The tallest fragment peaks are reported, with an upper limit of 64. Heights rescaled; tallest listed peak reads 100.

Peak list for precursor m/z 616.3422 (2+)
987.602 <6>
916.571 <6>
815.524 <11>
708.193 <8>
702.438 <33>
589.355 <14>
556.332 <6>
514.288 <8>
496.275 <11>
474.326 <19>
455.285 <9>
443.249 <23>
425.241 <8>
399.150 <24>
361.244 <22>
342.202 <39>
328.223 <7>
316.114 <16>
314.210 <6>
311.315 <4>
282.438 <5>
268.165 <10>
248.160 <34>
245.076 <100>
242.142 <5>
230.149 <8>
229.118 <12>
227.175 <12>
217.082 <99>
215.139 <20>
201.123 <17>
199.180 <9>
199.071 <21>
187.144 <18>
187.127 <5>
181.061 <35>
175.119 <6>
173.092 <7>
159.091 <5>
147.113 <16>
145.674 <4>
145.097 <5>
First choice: DEATIIDILTK [near certain, 99%]
Modifications: none | Molecular formula: C54H94N12O20 | Calculated mass: 1230.6707 Da | Precursor error: -0.7 ppm | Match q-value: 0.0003 | Taxon: Homo sapiens | Observed mass: 1230.670 Da | Termini: one end was not made by the enzyme | Order not fixed by the main ion series: D1-E2
Annotation: 145.097 is AT-CO internal, 147.113 is y1, 173.092 is AT internal, 187.144 is TI-CO internal, 199.180 is II-CO internal, 201.123 is ID-CO internal, 215.139 is TI internal, 217.082 is a2, 227.175 is II internal, 229.118 is ID internal, 230.149 is y2-H2O, 245.076 is b2, 248.160 is y2, 316.114 is b3, 328.223 is TII internal, 342.202 is IID internal, 361.244 is y3, 399.150 is b4-H2O, 443.249 is TIID internal, 455.285 is IIDI internal, 474.326 is y4, 589.355 is y5, 702.438 is y6, 815.524 is y7, 916.571 is y8, 987.602 is y9

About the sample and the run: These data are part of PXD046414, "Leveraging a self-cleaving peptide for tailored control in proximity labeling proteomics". The sample under study is from Homo sapiens. enzyme=trypsin. The measurements were made on Q Exactive HF. These are deconvoluted peaks, so an ion of higher charge, the precursor included, can appear at its 1+ m/z.